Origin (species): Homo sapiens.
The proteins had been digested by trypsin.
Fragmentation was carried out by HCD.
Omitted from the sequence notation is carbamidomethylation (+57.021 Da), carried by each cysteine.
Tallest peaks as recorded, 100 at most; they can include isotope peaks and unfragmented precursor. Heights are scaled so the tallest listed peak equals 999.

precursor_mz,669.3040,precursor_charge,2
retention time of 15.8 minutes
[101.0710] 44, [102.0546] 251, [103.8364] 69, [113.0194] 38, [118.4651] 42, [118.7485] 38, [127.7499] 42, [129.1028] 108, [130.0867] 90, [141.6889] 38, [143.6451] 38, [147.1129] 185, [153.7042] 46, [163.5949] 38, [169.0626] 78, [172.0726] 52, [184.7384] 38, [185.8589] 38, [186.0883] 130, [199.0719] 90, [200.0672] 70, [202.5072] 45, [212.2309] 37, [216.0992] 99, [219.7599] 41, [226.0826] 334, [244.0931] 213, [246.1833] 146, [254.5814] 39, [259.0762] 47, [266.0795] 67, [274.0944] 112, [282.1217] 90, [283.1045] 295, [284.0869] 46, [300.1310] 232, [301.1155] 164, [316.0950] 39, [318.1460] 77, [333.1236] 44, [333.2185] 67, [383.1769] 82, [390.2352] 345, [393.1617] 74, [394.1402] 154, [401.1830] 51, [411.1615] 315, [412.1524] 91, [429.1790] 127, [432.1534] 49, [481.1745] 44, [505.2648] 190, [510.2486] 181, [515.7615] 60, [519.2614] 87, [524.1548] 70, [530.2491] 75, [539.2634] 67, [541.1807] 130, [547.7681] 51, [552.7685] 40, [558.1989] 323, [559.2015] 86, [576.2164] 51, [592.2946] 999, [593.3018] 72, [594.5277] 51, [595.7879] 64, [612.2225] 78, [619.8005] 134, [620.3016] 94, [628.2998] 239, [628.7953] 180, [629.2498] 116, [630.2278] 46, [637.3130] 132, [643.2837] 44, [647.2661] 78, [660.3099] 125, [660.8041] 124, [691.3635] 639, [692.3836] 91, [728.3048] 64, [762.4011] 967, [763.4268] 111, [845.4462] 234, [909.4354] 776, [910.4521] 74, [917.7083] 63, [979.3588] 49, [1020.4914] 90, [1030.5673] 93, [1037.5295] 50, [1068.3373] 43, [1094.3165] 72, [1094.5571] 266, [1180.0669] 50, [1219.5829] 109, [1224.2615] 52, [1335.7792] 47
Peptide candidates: {"ENGQM[Oxidation]AVSDGSVK": 0.99}
Chemical formula: C52H88N16O23S | Mass error: +0.4 ppm | Intensity explained: 62% | Backbone bonds with an ion: 11 of 12 | From protein: Neurobeachin-like protein 2 (NBEAL2, Q6ZNJ1) | Residues the ladder does not order: E1-N2
Explained peaks:
101.0710 → imm. Q
102.0546 → a1
129.1028 → y1-H2O
130.0867 → y1-NH3
147.1129 → y1
172.0726 → int(NG)
186.0883 → int(GQ)
216.0992 → a2
226.0826 → b2-H2O
244.0931 → b2
246.1833 → y2
283.1045 → b3-H2O
284.0869 → b3-NH3
300.1310 → int(NGQ)
301.1155 → b3
333.1236 → int(GQM[Oxidation])
333.2185 → y3
390.2352 → y4
411.1615 → b4-H2O
412.1524 → b4-NH3
429.1790 → b4
505.2648 → y5
510.2486 → y10-H2O 2+
515.7615 → y11-CH4SO 2+
547.7681 → y11 2+
558.1989 → b5-H2O
559.2015 → b5-H2O isotope
576.2164 → b5
592.2946 → y6
593.3018 → y6 isotope
595.7879 → y12-H2O 2+
630.2278 → b6-NH3
660.3099 → precursor-H2O 2+
691.3635 → y7
728.3048 → b7-H2O
762.4011 → y8
909.4354 → y9